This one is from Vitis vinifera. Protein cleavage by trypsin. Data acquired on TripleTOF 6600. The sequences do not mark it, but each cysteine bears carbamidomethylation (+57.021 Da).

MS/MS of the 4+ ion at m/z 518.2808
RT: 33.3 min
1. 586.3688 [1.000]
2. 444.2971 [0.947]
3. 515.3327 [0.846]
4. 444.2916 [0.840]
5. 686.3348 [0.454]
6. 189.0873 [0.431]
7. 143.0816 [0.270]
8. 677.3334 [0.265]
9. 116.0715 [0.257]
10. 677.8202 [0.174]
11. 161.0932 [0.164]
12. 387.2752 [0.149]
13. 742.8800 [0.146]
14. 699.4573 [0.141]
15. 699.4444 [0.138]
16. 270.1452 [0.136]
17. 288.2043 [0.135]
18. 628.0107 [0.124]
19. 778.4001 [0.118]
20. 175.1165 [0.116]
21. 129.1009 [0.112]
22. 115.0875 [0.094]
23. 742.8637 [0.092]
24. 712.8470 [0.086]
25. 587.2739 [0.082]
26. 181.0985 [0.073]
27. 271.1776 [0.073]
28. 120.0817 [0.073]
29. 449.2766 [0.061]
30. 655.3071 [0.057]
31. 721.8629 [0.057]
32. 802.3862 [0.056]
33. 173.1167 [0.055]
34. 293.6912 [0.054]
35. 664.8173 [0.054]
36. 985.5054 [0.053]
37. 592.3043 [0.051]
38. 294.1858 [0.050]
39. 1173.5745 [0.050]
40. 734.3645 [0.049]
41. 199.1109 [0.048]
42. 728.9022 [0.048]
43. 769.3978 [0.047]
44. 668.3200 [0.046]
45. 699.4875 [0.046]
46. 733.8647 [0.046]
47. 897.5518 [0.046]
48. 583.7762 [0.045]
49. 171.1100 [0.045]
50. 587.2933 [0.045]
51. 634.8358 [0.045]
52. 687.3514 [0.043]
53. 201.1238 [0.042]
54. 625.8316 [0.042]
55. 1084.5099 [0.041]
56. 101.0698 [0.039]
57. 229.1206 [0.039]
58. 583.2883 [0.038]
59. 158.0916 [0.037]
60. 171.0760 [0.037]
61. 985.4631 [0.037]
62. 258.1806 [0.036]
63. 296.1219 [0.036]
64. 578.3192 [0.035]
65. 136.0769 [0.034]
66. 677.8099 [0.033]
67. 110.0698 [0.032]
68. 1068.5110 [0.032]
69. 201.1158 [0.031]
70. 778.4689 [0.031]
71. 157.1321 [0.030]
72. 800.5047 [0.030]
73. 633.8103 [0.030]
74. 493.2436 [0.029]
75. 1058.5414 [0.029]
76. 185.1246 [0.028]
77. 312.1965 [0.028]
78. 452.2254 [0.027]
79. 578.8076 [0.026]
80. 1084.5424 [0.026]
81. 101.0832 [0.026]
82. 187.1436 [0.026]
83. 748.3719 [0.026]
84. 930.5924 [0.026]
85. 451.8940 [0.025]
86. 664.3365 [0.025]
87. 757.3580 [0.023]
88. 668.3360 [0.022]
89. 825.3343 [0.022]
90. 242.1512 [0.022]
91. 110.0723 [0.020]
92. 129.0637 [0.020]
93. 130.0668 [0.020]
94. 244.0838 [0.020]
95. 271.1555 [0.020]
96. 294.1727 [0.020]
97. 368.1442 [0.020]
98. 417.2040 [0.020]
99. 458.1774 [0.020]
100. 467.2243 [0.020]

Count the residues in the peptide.
It contains 19 residues.

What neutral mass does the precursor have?
2069.094 Da = 4 × (m/z − 1.00728).

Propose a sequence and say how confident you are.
{"STVETHFKQDPTIAAGVLR": "high, 99%"}

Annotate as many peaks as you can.
m/z 175.1165: y1
m/z 288.2043: y2
m/z 387.2752: y3
m/z 444.2916: y4
m/z 515.3327: y5
m/z 586.3688: y6
m/z 293.6912: y6++
m/z 699.4573: y7
m/z 800.5047: y8
m/z 897.5518: y9
m/z 449.2766: y9++
m/z 628.0107: y17+++
m/z 189.0873: b2
m/z 417.2040: b4
m/z 655.3071: b6
m/z 802.3862: b7
m/z 1058.5414: b9
m/z 1173.5745: b10
m/z 587.2739: b10++
m/z 686.3348: b12++
m/z 742.8800: b13++
m/z 778.4001: b14++
m/z 158.0916: y1-NH3
m/z 271.1776: y2-NH3
m/z 171.0760: b2-H2O
m/z 270.1452: b3-H2O
m/z 677.3334: b12-H2O++
m/z 677.8202: b12-NH3++
m/z 733.8647: b13-H2O++
m/z 734.3645: b13-NH3++
m/z 769.3978: b14-H2O++
m/z 161.0932: a2
m/z 115.0875: internal AA-CO
m/z 129.0637: internal AG
m/z 143.0816: internal AA
m/z 171.1100: internal PT-CO
m/z 181.0985: internal PT-H2O
m/z 199.1109: internal PT
m/z 201.1238: internal TV
m/z 229.1206: internal VE
m/z 294.1858: internal PTI-H2O
m/z 312.1965: internal PTI
m/z 467.2243: internal VETH
m/z 101.0698: immonium Q
m/z 110.0723: immonium H
m/z 120.0817: immonium F